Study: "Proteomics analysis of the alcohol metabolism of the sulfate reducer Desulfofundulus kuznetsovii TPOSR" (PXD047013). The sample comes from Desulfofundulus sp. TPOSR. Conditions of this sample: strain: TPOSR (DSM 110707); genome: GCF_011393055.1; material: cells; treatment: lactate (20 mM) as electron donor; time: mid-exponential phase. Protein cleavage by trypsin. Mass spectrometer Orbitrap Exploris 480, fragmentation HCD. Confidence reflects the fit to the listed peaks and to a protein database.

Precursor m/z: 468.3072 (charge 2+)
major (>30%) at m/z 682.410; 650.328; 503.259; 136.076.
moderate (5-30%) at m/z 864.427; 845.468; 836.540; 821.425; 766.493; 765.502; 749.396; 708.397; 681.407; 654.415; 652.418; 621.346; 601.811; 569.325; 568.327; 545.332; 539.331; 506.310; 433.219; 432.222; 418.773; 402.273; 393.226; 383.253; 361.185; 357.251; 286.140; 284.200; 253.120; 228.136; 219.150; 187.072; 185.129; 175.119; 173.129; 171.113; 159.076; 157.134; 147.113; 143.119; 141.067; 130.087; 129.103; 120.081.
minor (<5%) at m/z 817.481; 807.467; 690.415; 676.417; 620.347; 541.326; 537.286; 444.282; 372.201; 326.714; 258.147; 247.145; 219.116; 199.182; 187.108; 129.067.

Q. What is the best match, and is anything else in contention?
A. VALIHAAIK
Confidence: 0.99
Also possible: none close

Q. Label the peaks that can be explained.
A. y1-H2O (129.103), y1-NH3 (130.087), a2 (143.119), y1 (147.113), b2 (171.113), b3 (284.200), y6^2 (326.714), y7^2 (383.253), y4 (402.273), y8^2 (418.773), y5 (539.331), y6 (652.418), b7 (676.417), y7 (765.502), y8 (836.540)

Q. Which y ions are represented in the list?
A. y1, y4, y5, y6, y7 and y8.

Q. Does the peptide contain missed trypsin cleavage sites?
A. There are none.